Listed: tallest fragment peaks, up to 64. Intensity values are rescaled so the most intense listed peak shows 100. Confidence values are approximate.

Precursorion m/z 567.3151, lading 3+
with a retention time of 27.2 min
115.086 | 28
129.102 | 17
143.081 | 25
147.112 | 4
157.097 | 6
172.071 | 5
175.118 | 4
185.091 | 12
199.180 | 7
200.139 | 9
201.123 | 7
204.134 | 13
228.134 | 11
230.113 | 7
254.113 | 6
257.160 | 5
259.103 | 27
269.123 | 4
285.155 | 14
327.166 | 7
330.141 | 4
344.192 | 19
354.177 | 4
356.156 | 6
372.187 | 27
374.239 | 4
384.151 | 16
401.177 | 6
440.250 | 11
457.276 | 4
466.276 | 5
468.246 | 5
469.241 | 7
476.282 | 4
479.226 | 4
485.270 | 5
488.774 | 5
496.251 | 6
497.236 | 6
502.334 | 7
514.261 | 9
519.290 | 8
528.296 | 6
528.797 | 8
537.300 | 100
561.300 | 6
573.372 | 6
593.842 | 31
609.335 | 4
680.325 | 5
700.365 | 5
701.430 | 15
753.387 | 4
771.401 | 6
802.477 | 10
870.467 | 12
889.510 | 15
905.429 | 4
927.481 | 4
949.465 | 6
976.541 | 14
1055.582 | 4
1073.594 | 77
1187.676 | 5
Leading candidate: AASGNIIPSSTGAAKAVGK, probability 99%
Chemical formula: C72H126N22O25
Calculated mass: 1698.9264 Da
Matched intensity: 75%
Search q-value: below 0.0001
Measured neutral mass: 1698.923 Da
Order not shown by the fragments: G4-N5, G12-A13, A16-V17
Peak annotations: 115.09 = a2; 129.10 = y1-H2O; 143.08 = b2; 147.11 = y1; 157.10 = internal VG; 172.07 = internal GN; 185.09 = internal PS; 200.14 = internal AK; 204.13 = y2; 228.13 = internal NI; 230.11 = b3; 259.10 = internal SGN; 269.12 = b4-H2O; 285.16 = internal GNI; 330.14 = internal ASGN; 372.19 = internal SGNI; 374.24 = y4; 384.15 = b5-NH3; 401.18 = b5; 488.77 = y11(2+); 496.25 = b6-H2O; 497.24 = b6-NH3; 502.33 = y5; 514.26 = b6; 528.30 = y12-H2O(2+); 537.30 = y12(2+); 573.37 = y6; 593.84 = y13(2+); 609.34 = b7-H2O; 701.43 = y8; 802.48 = y9; 889.51 = y10; 976.54 = y11; 1055.58 = y12-H2O; 1073.59 = y12

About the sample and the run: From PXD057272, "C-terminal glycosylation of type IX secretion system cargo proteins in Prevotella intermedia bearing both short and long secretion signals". Sample: Prevotella intermedia ATCC 25611 = DSM 20706. Digest: trypsin. Data were collected on Orbitrap Fusion Lumos.